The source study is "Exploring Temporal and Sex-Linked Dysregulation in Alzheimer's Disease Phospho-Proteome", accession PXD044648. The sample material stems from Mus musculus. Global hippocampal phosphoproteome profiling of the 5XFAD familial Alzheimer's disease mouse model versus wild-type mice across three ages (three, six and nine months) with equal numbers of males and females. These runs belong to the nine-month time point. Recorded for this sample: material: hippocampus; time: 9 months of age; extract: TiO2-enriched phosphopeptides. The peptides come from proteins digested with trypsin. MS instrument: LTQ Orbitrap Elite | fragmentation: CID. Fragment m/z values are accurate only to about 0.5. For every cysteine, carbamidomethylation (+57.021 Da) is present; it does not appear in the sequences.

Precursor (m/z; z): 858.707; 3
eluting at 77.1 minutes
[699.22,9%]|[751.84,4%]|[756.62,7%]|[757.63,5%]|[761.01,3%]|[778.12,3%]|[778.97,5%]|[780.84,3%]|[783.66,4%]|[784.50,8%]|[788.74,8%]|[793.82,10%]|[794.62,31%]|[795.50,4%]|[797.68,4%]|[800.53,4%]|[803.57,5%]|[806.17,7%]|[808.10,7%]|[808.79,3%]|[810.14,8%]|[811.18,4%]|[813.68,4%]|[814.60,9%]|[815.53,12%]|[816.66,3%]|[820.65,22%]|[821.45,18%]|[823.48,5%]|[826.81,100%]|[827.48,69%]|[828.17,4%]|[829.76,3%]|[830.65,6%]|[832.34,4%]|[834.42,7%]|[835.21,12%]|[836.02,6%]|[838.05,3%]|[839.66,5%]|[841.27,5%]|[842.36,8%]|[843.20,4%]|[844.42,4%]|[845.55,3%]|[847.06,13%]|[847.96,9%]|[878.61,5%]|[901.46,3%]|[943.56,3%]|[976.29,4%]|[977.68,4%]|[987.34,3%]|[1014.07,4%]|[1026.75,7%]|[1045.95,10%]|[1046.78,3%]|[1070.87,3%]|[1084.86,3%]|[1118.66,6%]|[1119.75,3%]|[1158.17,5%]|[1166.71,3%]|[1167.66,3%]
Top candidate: not identified
Observed mass: 2573.099 Da